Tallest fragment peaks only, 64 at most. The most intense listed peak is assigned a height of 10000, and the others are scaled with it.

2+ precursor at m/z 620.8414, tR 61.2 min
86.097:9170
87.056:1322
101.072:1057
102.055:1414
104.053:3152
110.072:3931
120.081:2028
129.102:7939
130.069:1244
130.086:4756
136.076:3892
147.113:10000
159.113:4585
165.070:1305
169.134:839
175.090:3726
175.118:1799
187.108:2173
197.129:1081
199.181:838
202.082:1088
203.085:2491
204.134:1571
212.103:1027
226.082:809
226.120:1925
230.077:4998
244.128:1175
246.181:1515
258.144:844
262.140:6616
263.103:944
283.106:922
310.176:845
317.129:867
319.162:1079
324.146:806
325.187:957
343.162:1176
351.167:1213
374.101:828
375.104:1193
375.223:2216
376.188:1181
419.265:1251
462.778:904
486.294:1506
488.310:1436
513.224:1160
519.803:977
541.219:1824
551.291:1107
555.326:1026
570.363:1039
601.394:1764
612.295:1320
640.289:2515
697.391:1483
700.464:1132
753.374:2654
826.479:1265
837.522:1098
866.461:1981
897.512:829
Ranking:
- MANSHVILIDK	99%
Modifications: none; Monoisotopic mass: 1239.6645 Da; Share of listed intensity explained: 60%; Cleavages seen: 10 of 10; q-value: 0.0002; Measured neutral mass: 1239.668 Da; Order not shown by the fragments: none
Assignments: y1 (147.113); y2 (262.140); y3 (375.223); y4 (488.310); y5 (601.394); y6 (700.464); y7 (837.522); y7++ (419.265); y8++ (462.778); y9++ (519.803); y10++ (555.326); b2 (203.085); b3 (317.129); b5 (541.219); b6 (640.289); b7 (753.374); b8 (866.461); y1-H2O (129.102); y1-NH3 (130.086); y2-H2O (244.128); a2 (175.090); a5 (513.224); a6 (612.295); internal-NS (202.082); imm L/I (86.097); imm N (87.056); imm M (104.053); imm H (110.072)

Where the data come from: Species listed for the study: Caenorhabditis elegans and Homo sapiens. The protease here was trypsin. Instrument: Q Exactive HF (fragmentation by HCD).